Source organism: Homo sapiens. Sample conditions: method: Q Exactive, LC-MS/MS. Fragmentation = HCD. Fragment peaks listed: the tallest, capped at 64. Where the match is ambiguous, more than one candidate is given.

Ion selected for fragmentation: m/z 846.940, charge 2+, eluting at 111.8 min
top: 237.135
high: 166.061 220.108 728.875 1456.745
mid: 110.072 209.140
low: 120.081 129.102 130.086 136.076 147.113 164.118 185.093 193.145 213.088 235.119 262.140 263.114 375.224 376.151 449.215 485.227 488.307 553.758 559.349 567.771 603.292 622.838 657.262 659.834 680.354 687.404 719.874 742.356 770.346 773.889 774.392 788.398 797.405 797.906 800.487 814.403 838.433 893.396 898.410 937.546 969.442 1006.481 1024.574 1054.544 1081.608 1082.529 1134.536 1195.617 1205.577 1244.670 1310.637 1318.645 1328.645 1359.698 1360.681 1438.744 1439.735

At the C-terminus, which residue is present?
K, that is, lysine.

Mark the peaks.
110.072 -> immonium H, 129.102 -> y1-18, 130.086 -> y1-17, 136.076 -> immonium Y, 147.113 -> y1, 185.093 -> internal PD-28, 209.140 -> a2, 213.088 -> internal PD, 235.119 -> internal HP, 237.135 -> b2, 262.140 -> y2, 375.224 -> y3, 376.151 -> internal PDY, 449.215 -> b4, 488.307 -> y4, 559.349 -> y5, 567.771 -> b10^2+, 603.292 -> b11^2+, 622.838 -> y11^2+, 657.262 -> internal PDYGSH, 659.834 -> b12^2+, 680.354 -> y12^2+, 687.404 -> y6, 719.874 -> y13-18^2+, 728.875 -> y13^2+, 773.889 -> b14^2+, 774.392 -> b14^2+ 13C, 788.398 -> y14-18^2+, 797.405 -> y14^2+, 797.906 -> y14^2+ 13C, 800.487 -> y7, 838.433 -> p-17^2+, 893.396 -> b8, 937.546 -> y8, 1006.481 -> b9, 1024.574 -> y9, 1081.608 -> y10, 1134.536 -> b10, 1205.577 -> b11, 1244.670 -> y11, 1318.645 -> b12, 1359.698 -> y12, 1438.744 -> y13-18, 1439.735 -> y13-17, 1456.745 -> y13

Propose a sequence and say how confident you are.
VHPDYGSHIQALLDK, confident, 99%